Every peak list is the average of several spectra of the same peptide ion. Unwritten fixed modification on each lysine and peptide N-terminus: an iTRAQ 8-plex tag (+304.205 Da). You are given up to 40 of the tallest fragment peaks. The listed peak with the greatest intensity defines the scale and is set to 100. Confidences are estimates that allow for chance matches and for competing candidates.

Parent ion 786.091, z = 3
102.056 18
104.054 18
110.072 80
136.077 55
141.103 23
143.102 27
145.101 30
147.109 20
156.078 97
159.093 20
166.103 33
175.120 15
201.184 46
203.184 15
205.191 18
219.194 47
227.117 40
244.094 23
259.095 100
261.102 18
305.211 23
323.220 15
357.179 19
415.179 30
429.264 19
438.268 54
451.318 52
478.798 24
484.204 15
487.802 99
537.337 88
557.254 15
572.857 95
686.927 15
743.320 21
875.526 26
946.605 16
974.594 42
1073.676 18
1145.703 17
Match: RAEITVVAINELADAAGMAH
Match confidence: 0.90
Modifications: only the fixed ones; Chemical formula: C94[13C]7H170N29[15N]O32S; Monoisotopic mass: 2355.2523 Da; From protein: D-erythrose-4-phosphate dehydrogenase (epd, P0A9B6); Protein's organism: Escherichia coli; Order not shown by the fragments: R1-T5, I9-L12, A13-D14, G17-M18
Fragment matches:
- imm(E), 102.06
- imm(M), 104.05
- imm(H), 110.07
- y1, 156.08
- y2, 227.12
- int. NE, 244.09
- tag ion, 305.21
- int. INE, 357.18
- y4, 415.18
- b5-H2O(2+), 429.26
- b5(2+), 438.27
- b6-H2O(2+), 478.80
- b6(2+), 487.80
- b7(2+), 537.34
- y6, 557.25
- b8(2+), 572.86
- y8, 743.32
- b5, 875.53
- a6, 946.61
- b6, 974.59
- b7, 1073.68

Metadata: The sample was prepared from Escherichia coli. The peptide ions were fragmented by HCD.